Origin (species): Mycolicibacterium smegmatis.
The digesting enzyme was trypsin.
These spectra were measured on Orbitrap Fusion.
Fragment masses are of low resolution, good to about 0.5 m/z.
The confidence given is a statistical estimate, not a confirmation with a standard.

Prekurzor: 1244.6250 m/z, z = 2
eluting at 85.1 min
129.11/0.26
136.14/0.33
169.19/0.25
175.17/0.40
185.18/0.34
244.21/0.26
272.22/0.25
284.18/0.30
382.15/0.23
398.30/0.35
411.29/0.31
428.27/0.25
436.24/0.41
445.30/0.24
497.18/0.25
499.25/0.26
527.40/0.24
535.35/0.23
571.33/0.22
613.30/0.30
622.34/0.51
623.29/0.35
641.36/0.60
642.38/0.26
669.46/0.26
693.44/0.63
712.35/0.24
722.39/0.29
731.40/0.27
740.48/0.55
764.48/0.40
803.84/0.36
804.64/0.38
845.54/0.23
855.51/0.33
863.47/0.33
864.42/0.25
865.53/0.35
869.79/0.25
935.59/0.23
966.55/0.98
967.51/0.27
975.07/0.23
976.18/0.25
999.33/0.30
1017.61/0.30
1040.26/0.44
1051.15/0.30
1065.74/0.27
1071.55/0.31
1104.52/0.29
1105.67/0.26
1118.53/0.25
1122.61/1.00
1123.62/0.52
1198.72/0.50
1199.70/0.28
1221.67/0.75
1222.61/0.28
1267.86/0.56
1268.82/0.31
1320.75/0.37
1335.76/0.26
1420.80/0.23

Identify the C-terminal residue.
R, that is, arginine.

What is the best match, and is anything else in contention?
AGDSGGPVVDGAGQVVGVTTAASVNFR - very high

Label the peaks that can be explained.
129.11	b2
175.17	y1
244.21	b3
436.24	y3
445.30	b6
535.35	y4
613.30	a8
622.34	y5
641.36	b8
642.38	b8 iso1
693.44	y6
712.35	a9
722.39	b9-H2O
740.48	b9
764.48	y7
855.51	b10
865.53	y8
966.55	y9
967.51	y9 iso1
1051.15	y22 2+
1065.74	y10
1122.61	y11
1123.62	y11 iso1
1221.67	y12
1222.61	y12 iso1
1320.75	y13